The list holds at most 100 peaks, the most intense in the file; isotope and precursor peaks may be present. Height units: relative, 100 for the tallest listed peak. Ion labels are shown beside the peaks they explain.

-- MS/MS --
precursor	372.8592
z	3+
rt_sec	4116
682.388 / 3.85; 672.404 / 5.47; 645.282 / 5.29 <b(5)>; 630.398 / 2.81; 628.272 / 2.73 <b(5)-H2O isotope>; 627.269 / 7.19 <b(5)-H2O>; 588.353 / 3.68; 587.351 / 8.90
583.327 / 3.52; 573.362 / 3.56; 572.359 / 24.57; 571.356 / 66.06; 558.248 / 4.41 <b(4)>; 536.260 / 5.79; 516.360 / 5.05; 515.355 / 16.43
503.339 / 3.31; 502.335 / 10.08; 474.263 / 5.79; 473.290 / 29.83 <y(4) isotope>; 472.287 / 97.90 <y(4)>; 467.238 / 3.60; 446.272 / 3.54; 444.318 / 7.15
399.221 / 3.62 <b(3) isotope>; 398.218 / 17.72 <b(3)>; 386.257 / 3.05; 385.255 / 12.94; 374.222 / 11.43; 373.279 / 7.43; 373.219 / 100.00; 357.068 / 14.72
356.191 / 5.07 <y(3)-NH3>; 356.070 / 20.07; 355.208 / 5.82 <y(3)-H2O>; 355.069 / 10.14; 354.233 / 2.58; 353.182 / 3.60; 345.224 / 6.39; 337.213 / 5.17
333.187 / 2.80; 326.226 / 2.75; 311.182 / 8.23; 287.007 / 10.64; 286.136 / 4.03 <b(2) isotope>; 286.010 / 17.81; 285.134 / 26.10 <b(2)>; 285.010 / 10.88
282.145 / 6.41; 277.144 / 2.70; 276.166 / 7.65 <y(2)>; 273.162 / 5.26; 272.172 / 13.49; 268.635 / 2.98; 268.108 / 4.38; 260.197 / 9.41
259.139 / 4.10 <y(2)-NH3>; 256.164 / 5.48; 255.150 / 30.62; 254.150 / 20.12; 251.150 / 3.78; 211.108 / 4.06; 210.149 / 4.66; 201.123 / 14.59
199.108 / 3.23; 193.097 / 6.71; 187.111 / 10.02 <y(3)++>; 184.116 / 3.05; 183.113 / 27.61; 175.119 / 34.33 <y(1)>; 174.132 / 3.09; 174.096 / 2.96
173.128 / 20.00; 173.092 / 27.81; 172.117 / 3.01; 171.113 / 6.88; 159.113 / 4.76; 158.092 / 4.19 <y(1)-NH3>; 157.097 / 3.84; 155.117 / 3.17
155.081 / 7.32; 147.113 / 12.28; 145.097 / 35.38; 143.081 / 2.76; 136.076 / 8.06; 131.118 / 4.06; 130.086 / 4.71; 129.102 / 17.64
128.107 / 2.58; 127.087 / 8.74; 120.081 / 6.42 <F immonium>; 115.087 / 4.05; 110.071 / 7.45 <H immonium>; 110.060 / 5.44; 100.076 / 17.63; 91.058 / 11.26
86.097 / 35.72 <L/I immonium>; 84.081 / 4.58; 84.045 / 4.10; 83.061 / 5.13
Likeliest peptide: FHLC[Carbamidomethyl]SVPTR (99%)
Modifications: carbamidomethylation on C4; Formula: C49H77N15O13S; Mass error: +1.0 ppm; Matched intensity: 28%; Bond coverage: 7 of 8; Taxon: Mus musculus; Neutral mass: 1115.556 Da

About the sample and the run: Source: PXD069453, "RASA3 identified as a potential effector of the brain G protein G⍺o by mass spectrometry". The biological source of the sample is Mus musculus. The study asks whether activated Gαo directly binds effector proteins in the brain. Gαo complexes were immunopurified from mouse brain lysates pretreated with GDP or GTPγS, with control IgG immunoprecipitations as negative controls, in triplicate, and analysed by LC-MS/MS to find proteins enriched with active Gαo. Recorded for this sample: material: whole brain lysate immunoprecipitate; treatment: control IgG IP; extract: gel plug in-gel tryptic digest. Digestion protease: trypsin. Tandem mass spectra were obtained on Q Exactive Plus by means of HCD fragmentation.